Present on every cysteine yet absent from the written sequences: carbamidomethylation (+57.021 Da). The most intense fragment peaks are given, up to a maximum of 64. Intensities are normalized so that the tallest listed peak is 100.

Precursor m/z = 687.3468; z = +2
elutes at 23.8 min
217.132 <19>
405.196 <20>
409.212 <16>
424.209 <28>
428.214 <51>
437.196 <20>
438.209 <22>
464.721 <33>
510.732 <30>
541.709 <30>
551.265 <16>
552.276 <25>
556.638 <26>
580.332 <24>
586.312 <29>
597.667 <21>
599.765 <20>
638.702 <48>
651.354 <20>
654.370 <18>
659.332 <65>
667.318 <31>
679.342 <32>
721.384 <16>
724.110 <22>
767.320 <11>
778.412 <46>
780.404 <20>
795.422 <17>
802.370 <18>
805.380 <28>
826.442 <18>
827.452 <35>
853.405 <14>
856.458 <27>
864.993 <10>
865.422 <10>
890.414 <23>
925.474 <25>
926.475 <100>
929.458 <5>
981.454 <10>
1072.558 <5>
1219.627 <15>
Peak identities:
ion	m/z
y_6	721.384
y_7	778.412
y_8	925.474
y_9	1072.558
y_10	1219.627
Candidate: GPFFFGAVEQFK, probability 0.90
Calculated mass: 1372.6816 Da; Cleavages seen: 5 of 11; Protein match: Sulfate transporter (Amuc_0840, B2UQD8); Precursor neutral mass: 1372.679 Da; Stretches of unproven order: G1-P2, A7-K12

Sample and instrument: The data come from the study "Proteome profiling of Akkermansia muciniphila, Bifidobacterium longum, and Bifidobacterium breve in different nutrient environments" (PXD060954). The biological material was derived from Akkermansia muciniphila ATCC BAA-835. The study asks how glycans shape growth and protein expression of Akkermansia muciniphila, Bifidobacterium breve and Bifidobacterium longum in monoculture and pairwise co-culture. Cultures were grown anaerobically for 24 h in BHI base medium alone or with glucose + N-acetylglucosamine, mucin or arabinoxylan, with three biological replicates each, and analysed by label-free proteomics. The sample: strain: ATCC BAA-835; treatment: monoculture; medium: BHI base medium; material: cell pellet; time: 24 h. enzyme=trypsin. Instrument | timsTOF Pro.